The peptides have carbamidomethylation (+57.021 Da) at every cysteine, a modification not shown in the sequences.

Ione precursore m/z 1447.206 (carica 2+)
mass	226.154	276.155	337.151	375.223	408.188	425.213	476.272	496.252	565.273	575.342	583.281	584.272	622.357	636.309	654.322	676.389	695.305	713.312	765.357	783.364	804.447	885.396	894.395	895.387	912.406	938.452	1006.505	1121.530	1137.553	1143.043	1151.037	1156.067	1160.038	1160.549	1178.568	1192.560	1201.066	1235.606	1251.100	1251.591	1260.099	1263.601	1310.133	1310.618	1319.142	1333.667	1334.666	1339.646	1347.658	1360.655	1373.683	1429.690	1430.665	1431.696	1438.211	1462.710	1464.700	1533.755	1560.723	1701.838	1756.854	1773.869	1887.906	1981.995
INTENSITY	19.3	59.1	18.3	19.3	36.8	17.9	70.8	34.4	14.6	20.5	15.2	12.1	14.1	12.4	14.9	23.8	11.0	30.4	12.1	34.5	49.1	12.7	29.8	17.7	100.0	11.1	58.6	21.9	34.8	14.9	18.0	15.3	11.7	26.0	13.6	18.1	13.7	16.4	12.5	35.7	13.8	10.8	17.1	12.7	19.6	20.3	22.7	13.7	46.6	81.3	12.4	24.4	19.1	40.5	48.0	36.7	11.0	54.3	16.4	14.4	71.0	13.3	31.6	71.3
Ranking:
- AQGPAASAEEPKPVEAPAAN[Deamidated]SDQTVTVKE - 99%
Mods: deamidation on N20
Molecular formula: C122H197N33O48
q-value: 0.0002
Protein: Brain acid soluble protein 1 (BASP1, P80723)
Organism: Homo sapiens
Explained peaks: 276.155 = y2 | 375.223 = y3 | 476.272 = y4 | 575.342 = y5 | 676.389 = y6 | 804.447 = y7 | 1006.505 = y9 | 1121.530 = y10 | 1192.560 = y11 | 1263.601 = y12 | 1360.655 = y13 | 1431.696 = y14 | 1560.723 = y15 | 1756.854 = y17 | 1981.995 = y19 | 1156.067 = y22(2+) | 1319.142 = y26(2+) | 1347.658 = y27(2+) | 425.213 = b5 | 496.252 = b6 | 583.281 = b7 | 654.322 = b8 | 783.364 = b9 | 912.406 = b10 | 1137.553 = b12 | 1333.667 = b14 | 1462.710 = b15 | 1533.755 = b16 | 1701.838 = b18 | 1887.906 = b20 | 1160.038 = b24(2+) | 1260.099 = b26(2+) | 1373.683 = b28(2+) | 1310.133 = y26-18(2+) | 1310.618 = y26-17(2+) | 337.151 = b4-17 | 408.188 = b5-17 | 565.273 = b7-18 | 636.309 = b8-18 | 765.357 = b9-18 | 894.395 = b10-18 | 895.387 = b10-17 | 1151.037 = b24-18(2+) | 1201.066 = b25-17(2+) | 1251.100 = b26-18(2+) | 1251.591 = b26-17(2+) | 1438.211 = prec-18(2+) | 226.154 = internal-PK | 622.357 = internal-PKPVEA | 1160.549 = b24(2+) isotope | 1334.666 = b14 isotope

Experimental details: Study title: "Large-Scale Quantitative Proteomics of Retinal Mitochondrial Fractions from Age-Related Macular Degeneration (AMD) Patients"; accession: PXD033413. The biological source of the sample is Homo sapiens. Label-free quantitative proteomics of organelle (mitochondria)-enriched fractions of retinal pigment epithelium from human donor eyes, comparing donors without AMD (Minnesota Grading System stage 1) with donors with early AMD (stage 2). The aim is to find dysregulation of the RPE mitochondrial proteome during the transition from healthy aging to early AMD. Experimental condition: material: retinal pigment epithelium, organelle-enriched fraction; clinical group: no AMD (Minnesota Grading System stage 1). The protease used was trypsin. Acquisition was done on Orbitrap Fusion Lumos.